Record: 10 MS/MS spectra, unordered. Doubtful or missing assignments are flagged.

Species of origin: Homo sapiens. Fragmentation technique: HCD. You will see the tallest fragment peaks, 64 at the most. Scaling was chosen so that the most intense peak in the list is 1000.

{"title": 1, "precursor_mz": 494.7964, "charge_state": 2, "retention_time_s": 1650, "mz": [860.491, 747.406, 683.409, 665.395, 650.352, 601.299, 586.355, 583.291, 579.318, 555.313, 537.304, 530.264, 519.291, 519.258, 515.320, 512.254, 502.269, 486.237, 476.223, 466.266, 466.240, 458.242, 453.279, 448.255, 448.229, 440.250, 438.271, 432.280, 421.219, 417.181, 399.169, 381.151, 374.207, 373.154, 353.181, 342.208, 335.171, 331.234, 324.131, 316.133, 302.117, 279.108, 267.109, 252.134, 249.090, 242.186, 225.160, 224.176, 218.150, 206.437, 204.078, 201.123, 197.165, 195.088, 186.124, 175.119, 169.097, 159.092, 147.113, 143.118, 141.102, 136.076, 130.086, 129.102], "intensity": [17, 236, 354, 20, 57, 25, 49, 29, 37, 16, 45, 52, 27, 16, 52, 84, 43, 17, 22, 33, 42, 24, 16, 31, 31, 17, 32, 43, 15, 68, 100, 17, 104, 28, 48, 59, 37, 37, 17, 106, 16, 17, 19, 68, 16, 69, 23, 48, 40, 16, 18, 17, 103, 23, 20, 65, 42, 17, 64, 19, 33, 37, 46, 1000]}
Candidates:
1) KIPAM[Oxidation]TIAK (0.99)
Intensity explained: 66% | Species: Homo sapiens | Residues whose order the peaks leave open: none
Ion assignments: [(129.102, "y1-H2O"), (683.409, "y7-CH4SO"), (747.406, "y7"), (316.133, "int PAM[Oxidation]"), (374.207, "y7++"), (242.186, "b2"), (417.181, "int PAM[Oxidation]T"), (147.113, "y1"), (342.208, "y7-CH4SO++"), (650.352, "y6"), (530.264, "int PAM[Oxidation]TI"), (515.320, "y5-CH4SO"), (586.355, "y6-CH4SO"), (224.176, "b2-H2O"), (130.086, "y1-NH3"), (432.280, "y4"), (218.150, "y2"), (579.318, "y5"), (331.234, "y3"), (601.299, "int PAM[Oxidation]TIA"), (225.160, "b2-NH3"), (860.491, "y8"), (201.123, "y2-NH3")]

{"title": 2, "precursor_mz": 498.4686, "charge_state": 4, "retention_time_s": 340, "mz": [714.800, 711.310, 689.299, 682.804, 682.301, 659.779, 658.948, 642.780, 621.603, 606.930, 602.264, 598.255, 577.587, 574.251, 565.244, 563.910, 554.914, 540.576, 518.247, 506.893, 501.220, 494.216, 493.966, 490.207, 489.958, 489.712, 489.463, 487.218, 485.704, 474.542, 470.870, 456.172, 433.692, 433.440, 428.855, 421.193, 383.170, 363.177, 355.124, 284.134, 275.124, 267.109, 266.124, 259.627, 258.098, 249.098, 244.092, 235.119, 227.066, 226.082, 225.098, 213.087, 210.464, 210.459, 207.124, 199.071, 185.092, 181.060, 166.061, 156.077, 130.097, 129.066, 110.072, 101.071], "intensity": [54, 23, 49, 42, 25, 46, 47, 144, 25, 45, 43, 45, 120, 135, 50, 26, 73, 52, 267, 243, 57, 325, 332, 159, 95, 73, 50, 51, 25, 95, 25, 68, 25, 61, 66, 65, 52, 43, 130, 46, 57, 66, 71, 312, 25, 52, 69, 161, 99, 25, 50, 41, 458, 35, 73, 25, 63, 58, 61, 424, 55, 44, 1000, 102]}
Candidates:
1) QDQTPHHHMHSHPHQH (0.99)
Intensity explained: 71% | Species: Homo sapiens | Residues whose order the peaks leave open: H8-H12
Ion assignments: [(110.072, "immonium H"), (156.077, "y1"), (493.966, "precursor-H2O++++"), (494.216, "precursor-NH3++++"), (259.627, "y4++"), (518.247, "y4"), (506.893, "y12+++"), (235.119, "int PH"), (642.780, "y10++"), (574.251, "y9++"), (355.124, "b3-NH3"), (101.071, "a1"), (227.066, "b2-NH3"), (474.542, "y11+++"), (207.124, "int PH-CO"), (266.124, "y2-H2O"), (244.092, "b2"), (456.172, "b4-NH3"), (267.109, "y2-NH3"), (428.855, "y10+++"), (421.193, "y3"), (501.220, "y4-NH3"), (275.124, "int HH"), (383.170, "y9+++"), (540.576, "y13+++"), (225.098, "int HS"), (565.244, "y9-H2O++"), (689.299, "b6-H2O"), (284.134, "y2"), (659.779, "b11-H2O++"), (363.177, "int PHQ"), (621.603, "y15+++"), (226.082, "b2-H2O"), (711.310, "y11++")]

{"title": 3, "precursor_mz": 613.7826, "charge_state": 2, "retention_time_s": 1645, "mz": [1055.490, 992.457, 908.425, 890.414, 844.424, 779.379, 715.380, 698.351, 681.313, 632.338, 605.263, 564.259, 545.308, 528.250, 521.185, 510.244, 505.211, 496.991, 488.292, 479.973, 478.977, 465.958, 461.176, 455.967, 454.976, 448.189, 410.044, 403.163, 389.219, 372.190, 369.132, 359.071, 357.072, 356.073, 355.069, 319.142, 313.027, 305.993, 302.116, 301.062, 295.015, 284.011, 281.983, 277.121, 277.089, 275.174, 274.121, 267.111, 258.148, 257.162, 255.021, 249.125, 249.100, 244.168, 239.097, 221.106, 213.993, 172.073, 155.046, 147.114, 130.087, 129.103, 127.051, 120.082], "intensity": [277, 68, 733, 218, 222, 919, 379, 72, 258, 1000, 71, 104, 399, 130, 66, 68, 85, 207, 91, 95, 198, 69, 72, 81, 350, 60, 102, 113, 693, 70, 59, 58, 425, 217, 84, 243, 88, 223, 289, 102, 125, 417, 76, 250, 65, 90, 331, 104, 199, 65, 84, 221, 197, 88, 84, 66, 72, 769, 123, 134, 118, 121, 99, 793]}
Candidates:
1) GNFEM[Oxidation]SGVNQK (0.99)
Intensity explained: 64% | Species: Homo sapiens | Residues whose order the peaks leave open: G1-N2
Ion assignments: [(632.338, "y6"), (779.379, "y7"), (120.082, "immonium F"), (172.073, "b2"), (908.425, "y8"), (389.219, "y3"), (545.308, "y5"), (715.380, "y7-CH4SO"), (302.116, "b3-NH3"), (1055.490, "y9"), (277.121, "int FE"), (319.142, "b3"), (844.424, "y8-CH4SO"), (249.125, "int FE-CO"), (890.414, "y8-H2O"), (258.148, "y2-NH3"), (147.114, "y1"), (528.250, "y9++"), (155.046, "b2-NH3"), (129.103, "y1-H2O"), (130.087, "y1-NH3"), (488.292, "y4"), (275.174, "y2"), (605.263, "precursor-NH3++"), (372.190, "y3-NH3"), (277.089, "int EM[Oxidation]"), (257.162, "y2-H2O"), (448.189, "b4")]

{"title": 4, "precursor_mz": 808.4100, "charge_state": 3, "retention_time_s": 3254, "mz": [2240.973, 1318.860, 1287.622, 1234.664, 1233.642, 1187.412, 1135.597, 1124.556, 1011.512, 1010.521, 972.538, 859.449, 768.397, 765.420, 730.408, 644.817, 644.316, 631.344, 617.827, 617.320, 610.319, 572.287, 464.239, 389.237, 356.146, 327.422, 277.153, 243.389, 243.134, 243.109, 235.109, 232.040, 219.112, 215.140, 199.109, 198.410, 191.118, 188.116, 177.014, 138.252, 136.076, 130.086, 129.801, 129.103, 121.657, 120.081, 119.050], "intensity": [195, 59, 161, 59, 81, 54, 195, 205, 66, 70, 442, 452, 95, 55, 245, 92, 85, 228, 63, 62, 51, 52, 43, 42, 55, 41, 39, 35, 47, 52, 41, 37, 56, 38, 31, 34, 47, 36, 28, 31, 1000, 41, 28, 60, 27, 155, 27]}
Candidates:
1) IPTVNENLENYYLEVNQLEK isolated at M+1 (0.90)
Intensity explained: 67% | Species: Homo sapiens | Residues whose order the peaks leave open: I1-N7, L8-E9, N16-Q17, L18-K20
Ion assignments: [(136.076, "immonium Y"), (859.449, "y7"), (972.538, "y8"), (730.408, "y6"), (631.344, "y5"), (1124.556, "b10"), (1135.597, "y9"), (1287.622, "b11"), (768.397, "b7"), (1010.521, "b9"), (129.103, "y1-H2O"), (243.109, "int NQ"), (243.134, "int LE"), (389.237, "y3"), (130.086, "y1-NH3"), (277.153, "int YL"), (215.140, "int LE-CO"), (199.109, "int PT")]

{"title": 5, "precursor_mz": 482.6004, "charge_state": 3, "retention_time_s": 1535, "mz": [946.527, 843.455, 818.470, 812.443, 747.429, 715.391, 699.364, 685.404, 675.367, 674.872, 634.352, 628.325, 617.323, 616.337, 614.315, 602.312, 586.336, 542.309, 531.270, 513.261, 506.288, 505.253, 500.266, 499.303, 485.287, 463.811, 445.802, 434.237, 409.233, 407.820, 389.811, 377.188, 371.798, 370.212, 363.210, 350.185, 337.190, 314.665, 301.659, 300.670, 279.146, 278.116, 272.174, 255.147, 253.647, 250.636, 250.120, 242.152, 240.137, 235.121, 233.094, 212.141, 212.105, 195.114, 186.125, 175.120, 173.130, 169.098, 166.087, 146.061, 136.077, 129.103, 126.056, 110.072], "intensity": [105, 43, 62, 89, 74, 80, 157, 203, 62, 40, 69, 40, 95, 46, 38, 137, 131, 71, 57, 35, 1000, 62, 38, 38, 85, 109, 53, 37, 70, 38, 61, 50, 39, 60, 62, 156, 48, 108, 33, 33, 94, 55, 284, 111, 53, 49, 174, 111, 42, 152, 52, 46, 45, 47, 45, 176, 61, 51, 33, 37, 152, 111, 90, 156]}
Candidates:
1) PPPAHGAALQPHPR (0.99)
Intensity explained: 58% | Species: Homo sapiens | Residues whose order the peaks leave open: P3-H5
Ion assignments: [(506.288, "y4"), (272.174, "y2"), (175.120, "y1"), (699.364, "b8"), (110.072, "immonium H"), (350.185, "b8++"), (235.121, "int PH"), (255.147, "y2-NH3"), (242.152, "int LQ"), (314.665, "b7++"), (946.527, "y9"), (617.323, "y5-NH3"), (279.146, "b6++"), (812.443, "b9"), (747.429, "y6"), (409.233, "y3"), (634.352, "y5"), (505.253, "int PAHGAA"), (818.470, "y7"), (531.270, "int PPAHGA"), (253.647, "y4++"), (169.098, "int PA"), (250.636, "b5++"), (195.114, "b2"), (628.325, "b7"), (674.872, "y13++"), (500.266, "b5")]

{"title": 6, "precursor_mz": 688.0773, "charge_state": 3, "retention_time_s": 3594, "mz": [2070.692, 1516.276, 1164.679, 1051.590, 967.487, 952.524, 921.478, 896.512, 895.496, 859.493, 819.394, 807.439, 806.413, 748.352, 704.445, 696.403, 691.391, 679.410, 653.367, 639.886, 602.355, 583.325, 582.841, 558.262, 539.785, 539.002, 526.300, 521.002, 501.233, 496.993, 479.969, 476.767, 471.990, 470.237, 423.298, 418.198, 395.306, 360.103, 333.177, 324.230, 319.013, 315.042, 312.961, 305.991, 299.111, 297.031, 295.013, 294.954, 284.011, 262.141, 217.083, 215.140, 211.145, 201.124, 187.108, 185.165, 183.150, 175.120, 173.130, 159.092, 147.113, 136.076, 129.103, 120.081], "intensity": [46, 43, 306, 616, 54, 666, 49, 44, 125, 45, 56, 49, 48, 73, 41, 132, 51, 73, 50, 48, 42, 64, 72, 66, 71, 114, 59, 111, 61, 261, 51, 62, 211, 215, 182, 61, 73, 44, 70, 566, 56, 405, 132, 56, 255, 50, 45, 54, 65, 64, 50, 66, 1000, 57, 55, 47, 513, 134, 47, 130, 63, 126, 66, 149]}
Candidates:
1) [Acetyl]-VHPKALPLIVGAQLIHADK (0.90)
Intensity explained: 39% | Species: Homo sapiens | Residues whose order the peaks leave open: V1-L8, A12-Q13
Ion assignments: [(952.524, "y9"), (1051.590, "y10"), (324.230, "int LPL"), (1164.679, "y11"), (470.237, "y4"), (423.298, "int PLIV"), (696.403, "y6"), (895.496, "y8"), (582.841, "y11++"), (333.177, "y3"), (129.103, "y1-H2O"), (583.325, "y5"), (262.141, "y2"), (147.113, "y1"), (476.767, "y9++"), (526.300, "y10++"), (807.439, "y7-NH3")]

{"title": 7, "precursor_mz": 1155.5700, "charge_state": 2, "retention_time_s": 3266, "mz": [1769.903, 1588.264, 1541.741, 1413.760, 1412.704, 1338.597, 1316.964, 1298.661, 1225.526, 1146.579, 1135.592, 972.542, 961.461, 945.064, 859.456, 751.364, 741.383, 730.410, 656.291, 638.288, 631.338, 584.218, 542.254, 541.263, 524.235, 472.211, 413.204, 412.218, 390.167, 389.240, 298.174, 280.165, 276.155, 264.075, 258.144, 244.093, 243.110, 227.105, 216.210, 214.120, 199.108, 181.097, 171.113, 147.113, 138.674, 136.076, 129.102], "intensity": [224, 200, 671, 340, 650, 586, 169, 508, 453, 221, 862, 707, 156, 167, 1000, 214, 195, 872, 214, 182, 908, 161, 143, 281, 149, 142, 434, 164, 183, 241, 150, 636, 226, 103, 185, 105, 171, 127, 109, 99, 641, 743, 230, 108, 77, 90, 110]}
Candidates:
1) PTVNENLENYYLEVNQLEK isolated at M+1 (0.55)
2) PTVNEN[Deamidated]LENYYLEVNQLEK (0.25)
3) PTVN[Deamidated]ENLENYYLEVNQLEK (0.10)
Species: Homo sapiens
Ion assignments for the leading candidate: [(859.456, "y7"), (631.338, "y5"), (730.410, "y6"), (1135.592, "y9"), (181.097, "b2-H2O"), (972.542, "y8"), (1541.741, "y12"), (1412.704, "y11"), (199.108, "b2"), (280.165, "b3-H2O"), (1298.661, "y10"), (541.263, "b5"), (389.240, "y3"), (171.113, "a2"), (276.155, "y2"), (751.364, "b7-NH3"), (258.144, "y2-H2O"), (638.288, "b6-NH3"), (243.110, "int NQ"), (412.218, "b4"), (298.174, "b3"), (524.235, "b5-NH3"), (129.102, "y1-H2O"), (147.113, "y1"), (244.093, "int NE"), (214.120, "int VN"), (136.076, "immonium Y")]

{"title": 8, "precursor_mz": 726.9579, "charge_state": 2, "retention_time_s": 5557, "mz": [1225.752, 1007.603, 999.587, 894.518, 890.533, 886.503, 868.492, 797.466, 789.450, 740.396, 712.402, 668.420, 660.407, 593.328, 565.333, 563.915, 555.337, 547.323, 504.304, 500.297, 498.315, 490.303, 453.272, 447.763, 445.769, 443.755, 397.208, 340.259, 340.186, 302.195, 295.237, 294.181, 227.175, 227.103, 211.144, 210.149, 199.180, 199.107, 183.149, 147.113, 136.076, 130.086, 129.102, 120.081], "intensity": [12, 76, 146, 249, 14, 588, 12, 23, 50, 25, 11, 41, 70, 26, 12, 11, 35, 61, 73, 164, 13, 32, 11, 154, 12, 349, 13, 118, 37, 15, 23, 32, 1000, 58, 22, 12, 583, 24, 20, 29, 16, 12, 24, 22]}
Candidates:
1) VKLILPELGPVFK (0.90)
Intensity explained: 43% | Species: Homo sapiens | Residues whose order the peaks leave open: V1-K2, P10-V11
Ion assignments: [(886.503, "y8"), (443.755, "y8++"), (500.297, "y9++"), (999.587, "y9"), (340.259, "int LIL"), (660.407, "y6"), (547.323, "y5"), (789.450, "y7"), (668.420, "y12-H2O++"), (340.186, "int LPE"), (490.303, "y4"), (294.181, "y2"), (147.113, "y1"), (593.328, "int PELGPV"), (129.102, "y1-H2O"), (120.081, "immonium F"), (211.144, "b2-NH3"), (397.208, "int PELG"), (868.492, "y8-H2O"), (1225.752, "y11"), (130.086, "y1-NH3"), (453.272, "int ILPE")]

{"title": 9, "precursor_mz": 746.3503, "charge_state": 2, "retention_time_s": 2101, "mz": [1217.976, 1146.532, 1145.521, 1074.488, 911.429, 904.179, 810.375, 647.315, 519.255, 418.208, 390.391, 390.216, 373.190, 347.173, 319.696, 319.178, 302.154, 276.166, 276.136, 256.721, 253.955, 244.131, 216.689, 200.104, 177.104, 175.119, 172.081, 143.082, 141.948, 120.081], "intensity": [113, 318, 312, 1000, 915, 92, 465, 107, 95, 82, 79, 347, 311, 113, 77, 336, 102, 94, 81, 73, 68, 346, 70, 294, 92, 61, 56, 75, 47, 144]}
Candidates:
1) AAGFAYTYQNETR (0.99)
Intensity explained: 76% | Species: Homo sapiens | Residues whose order the peaks leave open: N10-E11
Ion assignments: [(1074.488, "y8"), (911.429, "y7"), (810.375, "y6"), (390.216, "a5"), (319.178, "a4"), (1146.532, "y9 M+1"), (1145.521, "y9"), (200.104, "b3"), (120.081, "immonium F"), (347.173, "b4"), (647.315, "y5"), (519.255, "y4"), (276.166, "y2"), (418.208, "b5"), (276.136, "int AGF"), (143.082, "b2"), (175.119, "y1")]

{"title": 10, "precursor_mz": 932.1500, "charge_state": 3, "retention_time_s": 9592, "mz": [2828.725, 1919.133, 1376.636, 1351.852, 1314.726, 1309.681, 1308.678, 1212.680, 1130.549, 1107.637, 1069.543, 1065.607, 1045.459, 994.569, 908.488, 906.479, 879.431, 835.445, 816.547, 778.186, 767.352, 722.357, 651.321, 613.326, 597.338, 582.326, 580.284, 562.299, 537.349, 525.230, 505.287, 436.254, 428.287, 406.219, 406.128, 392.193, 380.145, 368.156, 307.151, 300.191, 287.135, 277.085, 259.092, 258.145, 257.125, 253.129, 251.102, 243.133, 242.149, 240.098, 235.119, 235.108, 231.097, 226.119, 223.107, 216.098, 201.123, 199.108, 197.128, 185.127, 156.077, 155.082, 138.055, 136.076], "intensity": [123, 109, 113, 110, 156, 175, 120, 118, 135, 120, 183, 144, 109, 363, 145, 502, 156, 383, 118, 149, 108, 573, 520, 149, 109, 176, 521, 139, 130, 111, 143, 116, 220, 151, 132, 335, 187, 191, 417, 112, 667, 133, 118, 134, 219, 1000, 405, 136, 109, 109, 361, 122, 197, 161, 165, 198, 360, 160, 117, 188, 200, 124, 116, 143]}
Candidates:
1) TNALTVQQLTAAQQQQYALAAAQQPH isolated at M+1 (0.85)
2) something unlisted (0.15)
Intensity explained: 40% | Species: Homo sapiens | Residues whose order the peaks leave open: T1-N2, L4-Q16, A22-Q24
Ion assignments: [(253.129, "y2"), (287.135, "b3"), (722.357, "y7"), (580.284, "y5"), (651.321, "y6"), (906.479, "y9"), (835.445, "y8"), (235.119, "y2-H2O"), (156.077, "y1"), (216.098, "b2"), (1069.543, "y10"), (582.326, "b6-H2O"), (136.076, "immonium Y")]